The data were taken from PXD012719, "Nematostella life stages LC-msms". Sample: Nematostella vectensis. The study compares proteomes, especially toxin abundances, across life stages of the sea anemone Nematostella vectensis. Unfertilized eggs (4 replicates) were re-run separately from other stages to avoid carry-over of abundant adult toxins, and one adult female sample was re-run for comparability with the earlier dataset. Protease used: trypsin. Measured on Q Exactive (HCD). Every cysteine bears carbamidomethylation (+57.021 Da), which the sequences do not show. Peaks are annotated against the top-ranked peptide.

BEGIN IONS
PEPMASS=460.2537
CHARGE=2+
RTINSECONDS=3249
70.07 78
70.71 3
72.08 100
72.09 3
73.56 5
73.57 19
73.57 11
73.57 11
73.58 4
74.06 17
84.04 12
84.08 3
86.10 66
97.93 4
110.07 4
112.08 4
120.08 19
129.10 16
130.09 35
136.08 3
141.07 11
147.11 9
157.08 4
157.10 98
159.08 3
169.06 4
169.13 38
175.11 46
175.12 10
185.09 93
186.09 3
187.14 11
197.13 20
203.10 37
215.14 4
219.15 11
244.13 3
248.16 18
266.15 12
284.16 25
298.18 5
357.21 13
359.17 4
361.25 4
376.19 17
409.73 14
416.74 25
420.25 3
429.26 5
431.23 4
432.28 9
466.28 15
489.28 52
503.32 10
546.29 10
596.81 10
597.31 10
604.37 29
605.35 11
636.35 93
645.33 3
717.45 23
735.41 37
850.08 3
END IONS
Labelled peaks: 70.07: P immonium; 72.08: V immonium; 86.10: L/I immonium; 120.08: F immonium; 157.10: a2; 169.13: int PV-CO; 175.12: y1; 185.09: b2; 197.13: int PV; 266.15: b3-H2O; 284.16: b3; 359.17: y3-NH3; 376.19: y3; 416.74: y7^2+; 431.23: b4; 489.28: y4; 636.35: y5; 735.41: y6
Proposed sequence: SPVFINSR
Assignment confidence: 0.99
Theoretical neutral mass: 918.4923 Da | Mass error: +0.6 ppm | Cleavages seen: 6 of 7 | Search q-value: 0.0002